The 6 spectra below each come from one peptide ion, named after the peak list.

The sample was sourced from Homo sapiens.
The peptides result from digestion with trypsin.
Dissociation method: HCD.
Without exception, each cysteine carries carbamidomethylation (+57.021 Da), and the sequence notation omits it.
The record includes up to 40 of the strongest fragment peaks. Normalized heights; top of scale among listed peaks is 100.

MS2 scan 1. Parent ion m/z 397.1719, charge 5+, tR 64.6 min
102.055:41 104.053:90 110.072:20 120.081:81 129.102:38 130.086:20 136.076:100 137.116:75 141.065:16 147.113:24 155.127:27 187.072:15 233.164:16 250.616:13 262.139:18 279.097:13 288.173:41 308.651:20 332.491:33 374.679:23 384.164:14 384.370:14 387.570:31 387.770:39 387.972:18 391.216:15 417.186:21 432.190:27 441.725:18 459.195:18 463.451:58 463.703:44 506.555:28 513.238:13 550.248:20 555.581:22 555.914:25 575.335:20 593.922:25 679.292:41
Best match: MADFHKEEMDDQDKDK - good
Modified residues: none
Identified fragments:
* 147.113 = y1 +K
* 262.139 = y2 +D
* 374.679 = y6^2+
* 432.190 = y7^2+ +D
* 506.555 = y12^3+
* 555.581 = y13^3+ +F
* 593.922 = y14^3+ +D
* 129.102 = y1-18
* 130.086 = y1-17
* 308.651 = y5-17^2+
* 102.055 = E immonium
* 104.053 = M immonium
* 110.072 = H immonium
* 120.081 = F immonium
* 555.914 = y13^3+ iso1

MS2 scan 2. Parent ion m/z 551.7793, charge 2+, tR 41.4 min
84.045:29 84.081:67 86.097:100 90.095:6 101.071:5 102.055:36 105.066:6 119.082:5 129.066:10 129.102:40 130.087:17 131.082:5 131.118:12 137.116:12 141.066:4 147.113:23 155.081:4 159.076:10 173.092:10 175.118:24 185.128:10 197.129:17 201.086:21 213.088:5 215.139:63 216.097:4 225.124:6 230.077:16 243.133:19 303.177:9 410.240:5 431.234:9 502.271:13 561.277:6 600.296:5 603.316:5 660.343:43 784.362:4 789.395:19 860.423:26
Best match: Q(deam)LAEGTAQQR - firm
Modified residues: deamidation on Q1
Identified fragments:
* 175.118 = y1 +R
* 303.177 = y2 +Q
* 431.234 = y3 +Q
* 502.271 = y4 +A
* 603.316 = y5 +T
* 660.343 = y6 +G
* 860.423 = y8 +AE
* 243.133 = b2 +Q(deam)L
* 225.124 = b2-18
* 102.055 = a1
* 215.139 = a2
* 131.082 = int(GT-28)
* 141.066 = int(GT-18)
* 155.081 = int(TA-18)
* 159.076 = int(GT)
* 173.092 = int(TA)
* 185.128 = int(LA)
* 201.086 = int(AE)
* 84.045 = E-18 immonium
* 86.097 = L/I immonium
* 101.071 = Q immonium

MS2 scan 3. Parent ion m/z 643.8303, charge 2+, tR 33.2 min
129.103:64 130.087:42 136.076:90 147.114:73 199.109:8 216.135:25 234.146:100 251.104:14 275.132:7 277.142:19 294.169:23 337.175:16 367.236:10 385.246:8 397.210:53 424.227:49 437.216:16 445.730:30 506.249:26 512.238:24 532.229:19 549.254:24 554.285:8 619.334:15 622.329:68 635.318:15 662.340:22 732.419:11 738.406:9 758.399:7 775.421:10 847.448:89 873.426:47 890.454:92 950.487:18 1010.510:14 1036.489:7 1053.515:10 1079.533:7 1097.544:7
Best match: (carb)-HRPDLIDYSK - firm
Modified residues: carbamylation on the N-terminus
Identified fragments:
* 147.114 = y1 +K
* 234.146 = y2 +S
* 397.210 = y3 +Y
* 512.238 = y4 +D
* 738.406 = y6 +LI
* 950.487 = y8 +PD
* 337.175 = b2 +(carb)-HR
* 549.254 = b4 +PD
* 662.340 = b5 +L
* 775.421 = b6 +I
* 890.454 = b7 +D
* 445.730 = b7^2+
* 1053.515 = b8 +Y
* 129.103 = y1-18
* 130.087 = y1-17
* 216.135 = y2-18
* 532.229 = b4-17
* 758.399 = b6-17
* 873.426 = b7-17
* 437.216 = b7-17^2+
* 1036.489 = b8-17
* 635.318 = precursor-17^2+
* 251.104 = int(YS)
* 554.285 = int(PDLID)
* 136.076 = Y immonium

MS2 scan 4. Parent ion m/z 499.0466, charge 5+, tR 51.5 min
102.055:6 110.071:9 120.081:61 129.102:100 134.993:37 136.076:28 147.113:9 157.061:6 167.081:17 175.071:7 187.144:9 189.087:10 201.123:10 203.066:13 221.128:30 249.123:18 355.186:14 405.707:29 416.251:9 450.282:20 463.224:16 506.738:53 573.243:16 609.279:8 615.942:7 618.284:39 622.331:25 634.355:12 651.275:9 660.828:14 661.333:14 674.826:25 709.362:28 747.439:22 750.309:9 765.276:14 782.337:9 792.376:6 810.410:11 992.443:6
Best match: EMYKTDLEKDIISDTSGDFRK - good
Modified residues: none
Identified fragments:
* 147.113 = y1 +K
* 450.282 = y3 +FR
* 622.331 = y5 +GD
* 709.362 = y6 +S
* 355.186 = y6^2+
* 810.410 = y7 +T
* 405.707 = y7^2+
* 463.224 = y8^2+ +D
* 506.738 = y9^2+ +S
* 129.102 = y1-18
* 750.309 = b6-18
* 992.443 = b8-18
* 618.284 = b10-18^2+
* 674.826 = b11-18^2+
* 102.055 = a1
* 175.071 = int(SD-28)
* 189.087 = int(TS)
* 201.123 = int(IS)
* 203.066 = int(SD)
* 120.081 = F immonium
* 136.076 = Y immonium

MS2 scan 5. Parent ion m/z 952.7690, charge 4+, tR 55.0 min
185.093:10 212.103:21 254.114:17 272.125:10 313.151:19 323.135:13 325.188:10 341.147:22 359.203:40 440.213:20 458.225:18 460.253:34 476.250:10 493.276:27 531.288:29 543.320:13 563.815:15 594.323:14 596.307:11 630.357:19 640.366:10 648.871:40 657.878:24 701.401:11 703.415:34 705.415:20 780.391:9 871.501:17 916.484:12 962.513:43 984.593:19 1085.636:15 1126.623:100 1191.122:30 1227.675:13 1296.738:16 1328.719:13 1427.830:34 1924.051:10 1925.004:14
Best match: NPPLAPIPALTQTLPSSSVPSSPVQTTPLSQAVATPSR - good
Modified residues: none
Identified fragments:
* 359.203 = y3 +PSR
* 460.253 = y4 +T
* 531.288 = y5 +A
* 630.357 = y6 +V
* 701.401 = y7 +A
* 916.484 = y9 +SQ
* 1126.623 = y11 +PL
* 563.815 = y11^2+
* 1227.675 = y12 +T
* 1328.719 = y13 +T
* 962.513 = y19^2+
* 1191.122 = y24^2+
* 212.103 = b2 +NP
* 493.276 = b5 +PLA
* 703.415 = b7 +PI
* 871.501 = b9 +PA
* 984.593 = b10 +L
* 1085.636 = b11 +T
* 1427.830 = b14 +QTL
* 476.250 = b5-17
* 1296.738 = b13-18
* 185.093 = int(PS)
* 254.114 = int(PSS-18)
* 272.125 = int(PSS)
* 325.188 = int(PVQ)
* 458.225 = int(PSSSV)
* 596.307 = int(PSSPVQ)

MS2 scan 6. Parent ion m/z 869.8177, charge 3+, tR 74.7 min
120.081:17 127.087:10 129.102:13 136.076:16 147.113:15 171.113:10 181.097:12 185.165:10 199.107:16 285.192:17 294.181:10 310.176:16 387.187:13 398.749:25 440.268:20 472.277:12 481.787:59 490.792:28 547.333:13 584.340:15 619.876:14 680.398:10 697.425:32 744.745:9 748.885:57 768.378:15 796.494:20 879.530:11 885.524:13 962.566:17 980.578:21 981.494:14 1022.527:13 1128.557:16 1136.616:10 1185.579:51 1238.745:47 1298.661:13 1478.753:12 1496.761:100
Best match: (carb)-LKLGEIVTTIPTIGFNVETVEYK - firm
Modified residues: carbamylation on the N-terminus
Identified fragments:
* 147.113 = y1 +K
* 310.176 = y2 +Y
* 768.378 = y6
* 981.494 = y8 +NV
* 1128.557 = y9 +F
* 1185.579 = y10 +G
* 1298.661 = y11 +I
* 1496.761 = y13 +PT
* 748.885 = y13^2+
* 285.192 = b2 +(carb)-LK
* 584.340 = b5 +LGE
* 697.425 = b6 +I
* 796.494 = b7 +V
* 398.749 = b7^2+
* 1478.753 = y13-18
* 680.398 = b6-17
* 879.530 = b8-18
* 440.268 = b8-18^2+
* 980.578 = b9-18
* 490.792 = b9-18^2+
* 547.333 = b10-18^2+
* 129.102 = a1
* 171.113 = int(LG)
* 181.097 = int(PT-18)
* 199.107 = int(PT)
* 120.081 = F immonium
* 136.076 = Y immonium